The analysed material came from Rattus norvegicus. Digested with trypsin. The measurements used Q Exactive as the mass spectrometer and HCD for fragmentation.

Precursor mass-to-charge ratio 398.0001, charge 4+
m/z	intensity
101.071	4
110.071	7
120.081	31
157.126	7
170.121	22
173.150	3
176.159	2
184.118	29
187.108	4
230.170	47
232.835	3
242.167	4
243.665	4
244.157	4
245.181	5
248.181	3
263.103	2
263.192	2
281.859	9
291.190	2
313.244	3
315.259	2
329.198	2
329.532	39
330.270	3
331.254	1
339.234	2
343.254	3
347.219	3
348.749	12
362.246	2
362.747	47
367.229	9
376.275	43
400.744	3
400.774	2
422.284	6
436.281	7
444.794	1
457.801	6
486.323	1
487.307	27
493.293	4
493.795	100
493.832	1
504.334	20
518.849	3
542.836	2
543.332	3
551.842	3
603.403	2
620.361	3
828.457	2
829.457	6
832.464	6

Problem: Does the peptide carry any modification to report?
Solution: Yes - a TMT 6/10/11-plex tag on the N-terminus, a TMT 6/10/11-plex tag on K2 and a TMT 6/10/11-plex tag on K7.

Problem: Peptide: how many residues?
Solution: 7 amino acid residues.

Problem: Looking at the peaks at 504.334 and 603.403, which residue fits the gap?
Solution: Gap: 99.069 | Match: valine (V) | Residue mass: 99.068

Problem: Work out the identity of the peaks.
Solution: 493.795 b4(2+), 230.170 cleaved tag, 362.747 b2(2+), 376.275 y1, 329.532 b4(3+), 120.081 immonium F, 184.118 b1(2+), 487.307 y2-NH3, 504.334 y2, 367.229 b1, 110.071 immonium H, 436.281 b3(2+), 244.157 y2-NH3(2+), 242.167 b2(3+), 101.071 immonium Q, 620.361 int(K[+229.1629]FD), 543.332 b5(2+), 603.403 y3, 263.103 int(FD), 339.234 a1, 291.190 b3(3+), 486.323 y2-H2O

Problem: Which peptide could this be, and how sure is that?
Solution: [+229.1629]-HK[+229.1629]FDVQK[+229.1629]
Est. probability: 0.99

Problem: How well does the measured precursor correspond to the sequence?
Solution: m/z calculated: 397.9999. Resulting error: +0.5 ppm.